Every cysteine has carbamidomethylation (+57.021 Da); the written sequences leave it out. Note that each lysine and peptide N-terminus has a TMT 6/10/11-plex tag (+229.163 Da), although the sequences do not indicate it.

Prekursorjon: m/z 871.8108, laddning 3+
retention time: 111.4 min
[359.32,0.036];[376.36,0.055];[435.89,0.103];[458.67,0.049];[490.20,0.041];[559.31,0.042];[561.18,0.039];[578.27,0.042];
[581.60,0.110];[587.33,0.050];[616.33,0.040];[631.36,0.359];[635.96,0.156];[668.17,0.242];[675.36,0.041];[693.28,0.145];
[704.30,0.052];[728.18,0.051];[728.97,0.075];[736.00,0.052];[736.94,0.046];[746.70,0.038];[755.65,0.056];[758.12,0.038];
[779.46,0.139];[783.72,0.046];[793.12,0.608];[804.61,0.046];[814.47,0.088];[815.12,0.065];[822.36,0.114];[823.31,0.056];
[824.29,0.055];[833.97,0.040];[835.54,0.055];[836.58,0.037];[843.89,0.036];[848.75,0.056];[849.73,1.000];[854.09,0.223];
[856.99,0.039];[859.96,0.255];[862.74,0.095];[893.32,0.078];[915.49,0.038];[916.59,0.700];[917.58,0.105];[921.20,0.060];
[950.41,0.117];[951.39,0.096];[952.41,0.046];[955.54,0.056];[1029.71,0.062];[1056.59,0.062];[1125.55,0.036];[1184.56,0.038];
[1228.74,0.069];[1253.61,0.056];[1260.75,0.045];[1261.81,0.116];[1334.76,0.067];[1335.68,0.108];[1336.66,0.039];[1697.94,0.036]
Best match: KPADWVDDAQIPDVNDK 0.99
Chemical formula: C108[13C]12H188N25[15N]3O36 | Monoisotopic mass: 2612.4055 Da | Mass error: +2.0 ppm | Matched intensity: 51% | Organism: Paratrimastix pyriformis | Observed mass: 2612.411 Da | Residues the ladder does not order: K1-A3, V6-D7, P12-D13, V14-D16
Peak identities:
[359.32,0.036] (y_1-NH3);[376.36,0.055] (y_1);[435.89,0.103] (b_4^2+);[458.67,0.049] (unassigned);[490.20,0.041] (unassigned);[559.31,0.042] (unassigned);[561.18,0.039] (unassigned);[578.27,0.042] (unassigned);
[581.60,0.110] (unassigned);[587.33,0.050] (unassigned);[616.33,0.040] (unassigned);[631.36,0.359] (unassigned);[635.96,0.156] (b_7^2+);[668.17,0.242] (unassigned);[675.36,0.041] (unassigned);[693.28,0.145] (b_8^2+);
[704.30,0.052] (y_4);[728.18,0.051] (unassigned);[728.97,0.075] (b_9^2+);[736.00,0.052] (unassigned);[736.94,0.046] (unassigned);[746.70,0.038] (unassigned);[755.65,0.056] (b_3);[758.12,0.038] (unassigned);
[779.46,0.139] (y_12^2+);[783.72,0.046] (unassigned);[793.12,0.608] (b_10^2+);[804.61,0.046] (unassigned);[814.47,0.088] (unassigned);[815.12,0.065] (unassigned);[822.36,0.114] (unassigned);[823.31,0.056] (unassigned);
[824.29,0.055] (unassigned);[833.97,0.040] (unassigned);[835.54,0.055] (unassigned);[836.58,0.037] (unassigned);[843.89,0.036] (unassigned);[848.75,0.056] (unassigned);[849.73,1.000] (b_11^2+);[854.09,0.223] (unassigned);
[856.99,0.039] (unassigned);[859.96,0.255] (unassigned);[862.74,0.095] (unassigned);[893.32,0.078] (unassigned);[915.49,0.038] (unassigned);[916.59,0.700] (y_6);[917.58,0.105] (y_6 13C);[921.20,0.060] (unassigned);
[950.41,0.117] (unassigned);[951.39,0.096] (unassigned);[952.41,0.046] (unassigned);[955.54,0.056] (b_13^2+);[1029.71,0.062] (y_7);[1056.59,0.062] (b_5);[1125.55,0.036] (unassigned);[1184.56,0.038] (unassigned);
[1228.74,0.069] (y_9);[1253.61,0.056] (b_7-NH3);[1260.75,0.045] (unassigned);[1261.81,0.116] (unassigned);[1334.76,0.067] (unassigned);[1335.68,0.108] (unassigned);[1336.66,0.039] (unassigned);[1697.94,0.036] (b_11)

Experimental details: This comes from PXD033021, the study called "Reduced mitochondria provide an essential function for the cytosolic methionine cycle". Sample source (organism): Paratrimastix pyriformis. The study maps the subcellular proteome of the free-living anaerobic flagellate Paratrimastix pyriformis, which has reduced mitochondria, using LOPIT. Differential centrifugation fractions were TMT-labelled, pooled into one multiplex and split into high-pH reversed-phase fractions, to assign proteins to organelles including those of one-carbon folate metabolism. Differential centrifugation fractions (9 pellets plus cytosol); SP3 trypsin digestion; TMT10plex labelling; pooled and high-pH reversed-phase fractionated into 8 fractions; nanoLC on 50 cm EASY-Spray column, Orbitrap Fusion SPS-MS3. Conditions of this sample: material: cells; tmt channels: differential centrifugation subcellular fractions (LOPIT). Proteins were cut into peptides with trypsin. The peptide ions were fragmented by CID; the mass spectrometer was Orbitrap Fusion. Low-resolution MS/MS; allow 0.5 m/z on fragment masses.